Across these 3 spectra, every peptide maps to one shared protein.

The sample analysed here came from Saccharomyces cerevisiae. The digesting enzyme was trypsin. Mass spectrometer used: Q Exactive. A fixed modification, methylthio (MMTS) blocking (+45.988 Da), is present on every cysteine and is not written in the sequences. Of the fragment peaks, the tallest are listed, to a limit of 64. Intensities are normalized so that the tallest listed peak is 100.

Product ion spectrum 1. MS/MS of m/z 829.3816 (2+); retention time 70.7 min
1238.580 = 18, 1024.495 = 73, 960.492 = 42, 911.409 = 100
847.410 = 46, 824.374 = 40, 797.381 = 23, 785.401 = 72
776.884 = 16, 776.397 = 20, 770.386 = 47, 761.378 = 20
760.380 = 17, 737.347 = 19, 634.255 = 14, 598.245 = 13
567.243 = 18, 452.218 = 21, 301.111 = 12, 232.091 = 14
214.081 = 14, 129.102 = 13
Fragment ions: y4 = 452.218; y5 +D = 567.243; y7 +GI = 737.347; y8 +S = 824.374; y9 +S = 911.409; y10 +L = 1024.495; y12 +DV = 1238.580; b3 +SGS = 232.091; y1-H2O = 129.102; y8-CH4SO = 760.380; y9-CH4SO = 847.410; y10-CH4SO = 960.492; b3-H2O = 214.081; b4-H2O = 301.111; precursor-CH4SO^2+ = 797.381
Rank 1: SGSSTDVLSSGIDSM(+15.99)AK - 99%

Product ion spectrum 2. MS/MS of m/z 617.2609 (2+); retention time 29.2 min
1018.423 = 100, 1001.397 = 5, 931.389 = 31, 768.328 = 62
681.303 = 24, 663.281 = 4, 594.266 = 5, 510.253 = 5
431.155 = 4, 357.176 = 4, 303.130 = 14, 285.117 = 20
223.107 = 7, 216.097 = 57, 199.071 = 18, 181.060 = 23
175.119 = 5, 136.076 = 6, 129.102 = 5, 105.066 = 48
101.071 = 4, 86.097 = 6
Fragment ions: y1 +R = 175.119; y5 = 594.266; y6 +S = 681.303; y7 +S = 768.328; y8 +Y = 931.389; y9 +S = 1018.423; b2 +SQ = 216.097; b3 +S = 303.130; y6-H2O = 663.281; y9-NH3 = 1001.397; b2-NH3 = 199.071; b3-H2O = 285.117; imm. Q = 101.071; imm. Y = 136.076
Rank 1: SQSYSSSNMSR - 99%

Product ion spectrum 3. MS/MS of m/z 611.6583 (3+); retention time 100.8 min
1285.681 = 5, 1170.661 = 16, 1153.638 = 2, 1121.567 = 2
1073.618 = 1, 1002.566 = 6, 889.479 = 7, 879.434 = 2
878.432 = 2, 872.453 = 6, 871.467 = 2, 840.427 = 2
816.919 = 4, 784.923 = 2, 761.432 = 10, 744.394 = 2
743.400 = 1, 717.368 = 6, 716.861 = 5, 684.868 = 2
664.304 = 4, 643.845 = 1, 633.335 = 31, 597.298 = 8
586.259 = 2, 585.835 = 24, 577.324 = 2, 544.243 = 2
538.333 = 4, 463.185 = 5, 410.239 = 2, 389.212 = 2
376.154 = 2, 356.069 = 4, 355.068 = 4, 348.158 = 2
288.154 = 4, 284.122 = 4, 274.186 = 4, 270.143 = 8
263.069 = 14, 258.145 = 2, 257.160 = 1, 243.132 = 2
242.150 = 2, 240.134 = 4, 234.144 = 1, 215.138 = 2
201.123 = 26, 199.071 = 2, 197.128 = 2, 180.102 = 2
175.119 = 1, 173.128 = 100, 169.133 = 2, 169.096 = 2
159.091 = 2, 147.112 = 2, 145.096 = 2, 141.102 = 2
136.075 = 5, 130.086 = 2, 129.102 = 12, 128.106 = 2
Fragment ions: y1 +K = 147.112; y3 +NQ = 389.212; y5 +PF = 633.335; y6 +K = 761.432; y7 +Q = 889.479; y8 +L = 1002.566; y9 +A = 1073.618; y10 +P = 1170.661; y10^2+ = 585.835; y11 +D = 1285.681; y12^2+ +M(+15.99) = 716.861; y14^2+ +SL = 816.919; b2 +SL = 201.123; b3 +S = 288.154; y1-H2O = 129.102; y1-NH3 = 130.086; y2-H2O = 257.160; y2-NH3 = 258.145; y6-NH3 = 744.394; y7-NH3 = 872.453; y10-NH3 = 1153.638; y10-NH3^2+ = 577.324; y12-CH4SO^2+ = 684.868; y14-CH4SO^2+ = 784.923; b3-H2O = 270.143; a2 = 173.128; int PA-CO = 141.102; int PA = 169.096; int LQ = 242.150; int M(+15.99)D = 263.069; int DPA = 284.122; int SLM(+15.99) = 348.158; int LM(+15.99)D = 376.154; int PALQ = 410.239; int SLM(+15.99)D = 463.185; int PALQK = 538.333; y12^2+ iso1 = 717.368
Rank 1: SLSLM(+15.99)DPALQKPFNQK - 99%

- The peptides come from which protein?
  SRP-independent targeting protein 1 (SND1, Q04007).

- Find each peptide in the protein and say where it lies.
  SQSYSSSNMSR (390-400), SGSSTDVLSSGIDSMAK (513-529), SLSLMDPALQKPFNQK (540-555).

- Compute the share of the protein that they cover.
  That is 44 of 877 residues, so 5%.